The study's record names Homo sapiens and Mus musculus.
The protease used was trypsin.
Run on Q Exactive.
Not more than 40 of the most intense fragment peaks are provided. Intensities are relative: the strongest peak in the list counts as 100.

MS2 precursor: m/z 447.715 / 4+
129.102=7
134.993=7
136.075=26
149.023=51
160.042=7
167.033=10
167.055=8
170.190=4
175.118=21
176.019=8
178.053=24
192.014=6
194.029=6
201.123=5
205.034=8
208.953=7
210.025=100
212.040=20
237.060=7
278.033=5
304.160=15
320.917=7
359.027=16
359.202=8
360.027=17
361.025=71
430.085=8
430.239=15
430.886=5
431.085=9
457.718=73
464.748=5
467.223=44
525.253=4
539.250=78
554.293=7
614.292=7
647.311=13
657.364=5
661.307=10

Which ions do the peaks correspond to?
{"Imm-Y": 136.075, "y1": 175.118, "a2": 201.123, "y2": 304.160, "b7^2": 457.718, "y3": 467.223, "b8^2": 539.250, "y4": 614.292, "b10^2": 661.307}

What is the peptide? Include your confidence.
DLERERDYPFYER
Estimated probability: 99%

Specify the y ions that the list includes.
y1, y2, y3 and y4.

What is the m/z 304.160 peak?
That's y2 at m/z 304.160, in other words the last 2 residues (ER), charge 1+.

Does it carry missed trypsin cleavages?
The count is 2, after R4 and R6.